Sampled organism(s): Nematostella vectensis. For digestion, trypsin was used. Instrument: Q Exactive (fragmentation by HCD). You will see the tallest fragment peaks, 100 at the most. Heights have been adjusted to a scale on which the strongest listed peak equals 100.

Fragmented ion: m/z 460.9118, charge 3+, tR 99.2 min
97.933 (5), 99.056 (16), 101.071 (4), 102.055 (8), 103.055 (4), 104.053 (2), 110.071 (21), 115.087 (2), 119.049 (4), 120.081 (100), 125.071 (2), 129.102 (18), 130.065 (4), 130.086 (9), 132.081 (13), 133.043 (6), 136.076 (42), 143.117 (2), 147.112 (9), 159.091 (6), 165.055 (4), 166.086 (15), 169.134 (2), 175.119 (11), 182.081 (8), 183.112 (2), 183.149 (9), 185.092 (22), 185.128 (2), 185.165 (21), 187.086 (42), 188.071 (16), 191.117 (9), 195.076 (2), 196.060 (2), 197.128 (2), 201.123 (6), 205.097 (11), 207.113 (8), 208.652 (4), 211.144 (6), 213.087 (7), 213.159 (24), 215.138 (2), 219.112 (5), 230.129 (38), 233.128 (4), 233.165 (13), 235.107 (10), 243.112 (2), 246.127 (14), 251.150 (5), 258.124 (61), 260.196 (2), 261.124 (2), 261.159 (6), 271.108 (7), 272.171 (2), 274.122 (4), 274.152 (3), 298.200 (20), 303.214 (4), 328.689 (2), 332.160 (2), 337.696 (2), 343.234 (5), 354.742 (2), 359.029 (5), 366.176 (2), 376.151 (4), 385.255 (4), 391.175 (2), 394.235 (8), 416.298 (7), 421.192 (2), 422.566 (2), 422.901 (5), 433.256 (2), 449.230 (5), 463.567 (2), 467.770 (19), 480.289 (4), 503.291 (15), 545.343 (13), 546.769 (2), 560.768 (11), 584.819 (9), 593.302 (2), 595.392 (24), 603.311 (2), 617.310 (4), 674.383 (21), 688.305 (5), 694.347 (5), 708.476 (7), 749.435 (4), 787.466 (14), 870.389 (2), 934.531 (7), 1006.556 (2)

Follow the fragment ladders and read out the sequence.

At charge 3+, a precursor m/z of 460.9118 gives a neutral mass of 1379.714 Da.

Start at 19.018 (water plus a proton) and follow the y series from the C-terminus:
y1 175.119: +156.101 = R
y2 303.214: +128.095 = K
y3 416.298: +113.084 = L/I
y4 545.343: +129.045 = E
y5 674.383: +129.040 = E
y6 787.466: +113.083 = L/I
y7 934.531: +147.065 = F
Intact peptide (MH+) less the final y ion: 446.19 = an open gap

b ions: N-terminus first, starting mass one proton (1.007):
b2 213.087: +212.080 = a gap (could be D + P, in either order)
b3 376.151: +163.064 = Y

b 376.151 plus y 934.531 differs from the neutral mass plus two protons by 71.05 = A

Result: [212.080 Da]YAFLEELKR, incomplete where a mass is shown. Each L may be isoleucine.

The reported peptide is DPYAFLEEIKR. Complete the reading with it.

DP accounts for the 212.080 gap (calc. 212.080).
Peptide mass: 1379.709 Da (calculated).

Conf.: confident, 99%
Explained peaks:
102.06: imm. E
120.08: imm. F
136.08: imm. Y
175.12: y1
185.09: a2
195.08: b2-H2O
208.65: y3++
213.09: b2
303.21: y2
328.69: y5-H2O++
332.16: PYA internal
337.70: y5++
376.15: b3
394.24: y6++
416.30: y3
422.57: y10+++
467.77: y7++
503.29: y8++
545.34: y4
584.82: y9++
674.38: y5
787.47: y6
934.53: y7